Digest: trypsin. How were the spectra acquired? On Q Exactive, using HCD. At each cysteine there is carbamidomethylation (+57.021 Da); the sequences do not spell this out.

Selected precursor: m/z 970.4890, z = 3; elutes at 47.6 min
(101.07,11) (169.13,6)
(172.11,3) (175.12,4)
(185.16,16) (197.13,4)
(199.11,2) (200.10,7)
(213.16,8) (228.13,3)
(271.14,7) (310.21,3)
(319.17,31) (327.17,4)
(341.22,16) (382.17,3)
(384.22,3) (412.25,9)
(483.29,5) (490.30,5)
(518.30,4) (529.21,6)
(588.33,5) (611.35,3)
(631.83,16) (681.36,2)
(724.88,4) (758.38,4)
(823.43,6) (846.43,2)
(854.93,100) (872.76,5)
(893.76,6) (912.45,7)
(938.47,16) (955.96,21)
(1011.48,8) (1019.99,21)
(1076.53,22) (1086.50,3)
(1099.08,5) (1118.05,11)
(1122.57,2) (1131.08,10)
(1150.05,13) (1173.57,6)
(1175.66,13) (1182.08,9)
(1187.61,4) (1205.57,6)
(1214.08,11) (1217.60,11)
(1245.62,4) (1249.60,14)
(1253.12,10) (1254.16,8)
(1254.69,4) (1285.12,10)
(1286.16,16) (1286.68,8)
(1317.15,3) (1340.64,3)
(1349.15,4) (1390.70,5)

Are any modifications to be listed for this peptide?
Yes. Present: oxidation on M7.

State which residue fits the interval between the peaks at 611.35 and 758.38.
A gap of 147.03 fits methionine (M) with oxidation, residue mass 147.04.

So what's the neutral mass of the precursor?
2908.445 Da, where the mass equals 3 times (m/z − 1.00728).

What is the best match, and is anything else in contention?
LVQAAQM[Oxidation]LQSDPYSVPARDYLIDGSR (confidence 99%)

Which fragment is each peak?
175.12 (y1) | 319.17 (y3) | 823.43 (y7) | 631.83 (y11++) | 681.36 (y12++) | 724.88 (y13++) | 854.93 (y15++) | 912.45 (y16++) | 955.96 (y17++) | 1019.99 (y18++) | 1076.53 (y19++) | 1150.05 (y20++) | 1214.08 (y21++) | 1249.60 (y22++) | 1285.12 (y23++) | 1349.15 (y24++) | 213.16 (b2) | 341.22 (b3) | 412.25 (b4) | 483.29 (b5) | 611.35 (b6) | 758.38 (b7) | 1182.08 (b21++) | 1245.62 (y11-NH3) | 846.43 (y15-NH3++) | 1011.48 (y18-NH3++) | 1118.05 (y20-CH4SO++) | 1205.57 (y21-NH3++) | 1217.60 (y22-CH4SO++) | 1253.12 (y23-CH4SO++) | 1317.15 (y24-CH4SO++) | 1340.64 (y24-NH3++) | 1173.57 (b21-NH3++) | 185.16 (a2) | 169.13 (int. VP-CO) | 172.11 (int. QA-CO) | 197.13 (int. VP) | 200.10 (int. QA) | 228.13 (int. VQ) | 271.14 (int. QAA) | 101.07 (imm. Q)

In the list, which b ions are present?
b2, b3, b4, b5, b6, b7 and b21.

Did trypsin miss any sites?
1 (after R18).

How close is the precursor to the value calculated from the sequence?
Referenced to the computed m/z of 970.4869, the error is +2.2 ppm.

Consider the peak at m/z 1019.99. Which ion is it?
Peak m/z 1019.99 -> y18++: the last 18 residues (QSDPYSVPARDYLIDGSR), charge 2+.